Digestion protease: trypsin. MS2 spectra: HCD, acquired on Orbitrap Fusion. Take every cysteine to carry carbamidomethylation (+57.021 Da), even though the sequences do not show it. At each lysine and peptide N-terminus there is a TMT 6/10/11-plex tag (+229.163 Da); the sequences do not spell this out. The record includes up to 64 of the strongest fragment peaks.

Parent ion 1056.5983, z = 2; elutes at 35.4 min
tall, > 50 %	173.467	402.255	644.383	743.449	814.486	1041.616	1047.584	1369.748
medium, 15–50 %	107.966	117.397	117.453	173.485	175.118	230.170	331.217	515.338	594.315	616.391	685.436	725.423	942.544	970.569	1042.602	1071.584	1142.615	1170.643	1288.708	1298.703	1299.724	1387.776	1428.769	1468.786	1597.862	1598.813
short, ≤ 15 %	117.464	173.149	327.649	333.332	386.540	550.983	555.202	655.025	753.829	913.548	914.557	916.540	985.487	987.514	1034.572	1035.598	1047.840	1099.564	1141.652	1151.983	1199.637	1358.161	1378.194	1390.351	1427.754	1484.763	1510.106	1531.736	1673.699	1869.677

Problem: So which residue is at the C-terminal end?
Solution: Arginine, symbol R.

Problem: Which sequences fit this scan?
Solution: TALEVAQEAGVEGVVAALR
Estimated confidence: secure, 99%

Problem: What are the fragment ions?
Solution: 175.118: y1 | 685.436: y7 | 913.548: y9 | 970.569: y10 | 1041.616: y11 | 1170.643: y12 | 1369.748: y14 | 1597.862: y16 | 331.217: b1 | 402.255: b2 | 515.338: b3 | 644.383: b4 | 743.449: b5 | 814.486: b6 | 942.544: b7 | 1071.584: b8 | 1142.615: b9 | 1199.637: b10 | 1298.703: b11 | 1427.754: b12 | 1484.763: b13 | 1047.584: precursor-H2O++ | 230.170: cleaved tag | 914.557: y9 13C

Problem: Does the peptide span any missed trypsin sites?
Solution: The peptide contains none.